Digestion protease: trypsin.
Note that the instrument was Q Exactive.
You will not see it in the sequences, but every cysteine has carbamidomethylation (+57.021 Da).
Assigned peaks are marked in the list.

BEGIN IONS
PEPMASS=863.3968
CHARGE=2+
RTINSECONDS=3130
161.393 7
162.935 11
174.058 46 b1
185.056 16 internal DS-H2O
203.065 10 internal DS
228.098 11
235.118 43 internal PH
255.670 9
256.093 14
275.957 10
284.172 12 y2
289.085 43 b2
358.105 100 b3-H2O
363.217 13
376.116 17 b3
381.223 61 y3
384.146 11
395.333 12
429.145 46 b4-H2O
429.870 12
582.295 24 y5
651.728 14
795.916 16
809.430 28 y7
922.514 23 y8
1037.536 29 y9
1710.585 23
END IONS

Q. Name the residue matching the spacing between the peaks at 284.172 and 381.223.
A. Measured gap 97.051 versus residue mass 97.053: a match to proline (P).

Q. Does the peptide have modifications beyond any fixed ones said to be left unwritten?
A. Yes, specifically acetylation on the N-terminus.

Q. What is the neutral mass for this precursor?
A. Applying (m/z − 1.00728) × 2 yields 1724.779 Da.

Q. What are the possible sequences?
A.
1) [Acetyl]-MDSANQDINLNSPHK | 0.99

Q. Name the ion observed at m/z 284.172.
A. The identity of the m/z 284.172 peak is y2: the last 2 residues (HK), charge 1+.

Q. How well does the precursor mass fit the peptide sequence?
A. The error is +0.1 ppm relative to the theoretical m/z of 863.3967.

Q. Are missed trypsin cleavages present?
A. None present.

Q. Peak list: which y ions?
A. y2, y3, y5, y7, y8 and y9.